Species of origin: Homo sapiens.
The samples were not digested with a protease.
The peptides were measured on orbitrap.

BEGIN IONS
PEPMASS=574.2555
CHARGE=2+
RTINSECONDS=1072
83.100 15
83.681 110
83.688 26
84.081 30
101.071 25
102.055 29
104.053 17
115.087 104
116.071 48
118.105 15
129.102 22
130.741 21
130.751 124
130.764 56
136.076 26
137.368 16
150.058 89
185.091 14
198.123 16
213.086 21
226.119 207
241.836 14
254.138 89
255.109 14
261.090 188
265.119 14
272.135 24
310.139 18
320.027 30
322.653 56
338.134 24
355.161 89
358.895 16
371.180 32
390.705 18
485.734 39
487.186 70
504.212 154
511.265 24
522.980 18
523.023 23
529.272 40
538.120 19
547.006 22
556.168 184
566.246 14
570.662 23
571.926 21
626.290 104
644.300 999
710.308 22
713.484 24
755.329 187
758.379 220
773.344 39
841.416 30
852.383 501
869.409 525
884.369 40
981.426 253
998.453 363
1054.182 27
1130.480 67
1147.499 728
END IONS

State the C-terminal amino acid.
That is methionine (M).

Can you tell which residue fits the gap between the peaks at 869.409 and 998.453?
The gap is 129.044, which matches glutamate (E), residue mass 129.043.

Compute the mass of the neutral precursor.
1146.496 Da, which is the difference m/z − 1.00728 multiplied by 2.

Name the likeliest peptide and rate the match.
1) RDKEDPQEM | 99%

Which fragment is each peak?
Imm-K-NH3 84.081 | Imm-Q 101.071 | Imm-E 102.055 | Imm-M 104.053 | y1+ 150.058 | internal DP-CO 185.091 | internal PQ-CO 198.123 | internal DP 213.086 | internal PQ 226.119 | b2-NH3+ 255.109 | y2-H2O+ 261.090 | b2+ 272.135 | b5++ 322.653 | internal PQE 355.161 | b6++ 371.180 | y4-NH3+ 487.186 | y4+ 504.212 | b4-H2O+ 511.265 | b4+ 529.272 | b5-H2O+ 626.290 | b5+ 644.300 | a7+ 841.416 | b7-NH3+ 852.383 | b7+ 869.409 | b8-NH3+ 981.426 | b8+ 998.453 | parent+ 1147.499

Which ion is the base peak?
The ion at m/z 644.300 is b5+, corresponding to the first 5 residues (RDKED), charge 1+.